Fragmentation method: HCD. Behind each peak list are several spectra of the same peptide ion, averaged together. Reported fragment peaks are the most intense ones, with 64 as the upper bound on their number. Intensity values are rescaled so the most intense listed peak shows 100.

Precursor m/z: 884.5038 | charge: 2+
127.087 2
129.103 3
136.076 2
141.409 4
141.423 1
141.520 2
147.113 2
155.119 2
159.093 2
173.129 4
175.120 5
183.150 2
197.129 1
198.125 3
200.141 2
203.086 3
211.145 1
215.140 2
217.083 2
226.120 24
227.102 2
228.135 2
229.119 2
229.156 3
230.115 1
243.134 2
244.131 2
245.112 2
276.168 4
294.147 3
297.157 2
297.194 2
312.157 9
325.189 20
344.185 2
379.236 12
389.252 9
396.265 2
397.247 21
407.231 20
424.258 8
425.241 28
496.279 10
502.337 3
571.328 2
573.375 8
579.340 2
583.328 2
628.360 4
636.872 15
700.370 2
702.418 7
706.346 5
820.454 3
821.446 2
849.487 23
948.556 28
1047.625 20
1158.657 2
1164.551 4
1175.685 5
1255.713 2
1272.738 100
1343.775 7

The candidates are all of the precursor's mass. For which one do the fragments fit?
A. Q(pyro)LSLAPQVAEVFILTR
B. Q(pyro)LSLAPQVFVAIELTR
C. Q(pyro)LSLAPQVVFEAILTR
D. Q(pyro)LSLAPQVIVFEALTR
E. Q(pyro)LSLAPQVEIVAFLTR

C
The b and y ion matches total 14 for A, 14 for B, 17 for C, 13 for D and 13 for E.

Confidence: secure, 99%
Marked peaks:
175.12 → y(1)
197.13 → a(2)
198.13 → internal PQ-CO
200.14 → internal QV-CO
215.14 → internal LT
226.12 → internal PQ
228.14 → internal QV
276.17 → y(2)
294.15 → b(3)-H2O
297.16 → internal APQ
312.16 → b(3)
325.19 → internal PQV
389.25 → y(3)
397.25 → a(4)
407.23 → b(4)-H2O
424.26 → internal PQVV
425.24 → b(4)
496.28 → b(5)
502.34 → y(4)
571.33 → internal PQVVF
573.38 → y(5)
579.34 → y(10)-H2O++
628.36 → y(11)-NH3++
636.87 → y(11)++
700.37 → internal PQVVFE
702.42 → y(6)
820.45 → b(8)
821.45 → b(8) isotope
849.49 → y(7)
948.56 → y(8)
1047.63 → y(9)
1158.66 → y(10)-NH3
1175.69 → y(10)
1255.71 → y(11)-NH3
1272.74 → y(11)
1343.78 → y(12)